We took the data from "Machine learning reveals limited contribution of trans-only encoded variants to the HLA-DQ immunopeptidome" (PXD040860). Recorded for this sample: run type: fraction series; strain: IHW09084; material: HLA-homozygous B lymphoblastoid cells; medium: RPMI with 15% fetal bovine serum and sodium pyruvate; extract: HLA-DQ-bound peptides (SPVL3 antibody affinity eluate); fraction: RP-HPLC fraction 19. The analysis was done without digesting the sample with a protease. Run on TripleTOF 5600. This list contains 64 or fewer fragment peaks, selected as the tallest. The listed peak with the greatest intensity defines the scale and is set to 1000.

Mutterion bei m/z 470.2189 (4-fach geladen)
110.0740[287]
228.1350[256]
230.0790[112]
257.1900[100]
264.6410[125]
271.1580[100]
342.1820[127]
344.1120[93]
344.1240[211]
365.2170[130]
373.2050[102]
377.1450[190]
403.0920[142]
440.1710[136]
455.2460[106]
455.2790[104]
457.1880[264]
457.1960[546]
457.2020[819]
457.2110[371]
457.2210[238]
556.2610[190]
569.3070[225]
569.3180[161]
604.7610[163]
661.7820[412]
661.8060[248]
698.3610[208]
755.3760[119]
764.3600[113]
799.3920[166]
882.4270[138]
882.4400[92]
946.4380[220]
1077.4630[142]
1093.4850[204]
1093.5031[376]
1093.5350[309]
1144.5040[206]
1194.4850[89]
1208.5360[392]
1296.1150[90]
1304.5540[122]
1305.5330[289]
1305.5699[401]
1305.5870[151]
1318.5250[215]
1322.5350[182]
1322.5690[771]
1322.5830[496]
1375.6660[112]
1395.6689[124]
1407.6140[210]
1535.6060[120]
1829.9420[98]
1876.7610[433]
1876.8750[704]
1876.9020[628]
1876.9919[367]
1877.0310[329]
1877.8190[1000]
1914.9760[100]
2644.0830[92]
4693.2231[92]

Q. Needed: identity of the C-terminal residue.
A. Lysine, i.e. K.

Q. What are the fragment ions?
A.
m/z 110.07: imm H
m/z 228.14: b2
m/z 342.18: b3
m/z 377.15: NDF internal
m/z 440.17: b4-NH3
m/z 457.20: b4
m/z 569.32: y4
m/z 604.76: y9(2+)
m/z 661.78: y10(2+)
m/z 698.36: y5
m/z 799.39: y6
m/z 882.44: y7-CH4SO
m/z 946.44: y7
m/z 1093.50: y8
m/z 1208.54: y9
m/z 1304.55: y10-H2O
m/z 1305.57: y10-NH3
m/z 1322.58: y10

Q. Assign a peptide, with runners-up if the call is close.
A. INNDVNDFM(+15.99)TEHERK
ID confidence: near certain